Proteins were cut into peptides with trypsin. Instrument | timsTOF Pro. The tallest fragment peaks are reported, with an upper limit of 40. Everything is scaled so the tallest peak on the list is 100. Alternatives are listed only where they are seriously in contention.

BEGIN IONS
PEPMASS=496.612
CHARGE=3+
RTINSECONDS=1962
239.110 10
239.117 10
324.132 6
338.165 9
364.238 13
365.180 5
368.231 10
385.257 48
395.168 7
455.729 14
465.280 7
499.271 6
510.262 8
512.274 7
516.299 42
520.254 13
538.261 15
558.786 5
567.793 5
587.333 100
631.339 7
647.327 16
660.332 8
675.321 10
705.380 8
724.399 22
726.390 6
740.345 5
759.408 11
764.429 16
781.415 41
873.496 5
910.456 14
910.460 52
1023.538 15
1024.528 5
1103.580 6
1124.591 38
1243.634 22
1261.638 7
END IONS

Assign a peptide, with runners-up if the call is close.
LLHTIEGHAMPIR - 99%

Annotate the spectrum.
y5 (587.333), y3 (385.257), y4 (516.299), y7 (781.415), y10 (1124.591), y6 (724.399), y11-18 (1243.634), b7 (764.429), y9 (1023.538), y8 (910.456), y8^2 (455.729), b3 (364.238), y3-17 (368.231), b4 (465.280), y9^2 (512.274), y11^2 (631.339), y11 (1261.638), internal EGHA (395.168), b10 (1103.580), internal EGH (324.132), y4-17 (499.271)

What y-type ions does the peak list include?
y3, y4, y5, y6, y7, y8, y9, y10 and y11.

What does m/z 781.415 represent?
The annotation at m/z 781.415 is y7, which stands for the last 7 residues (GHAMPIR), charge 1+.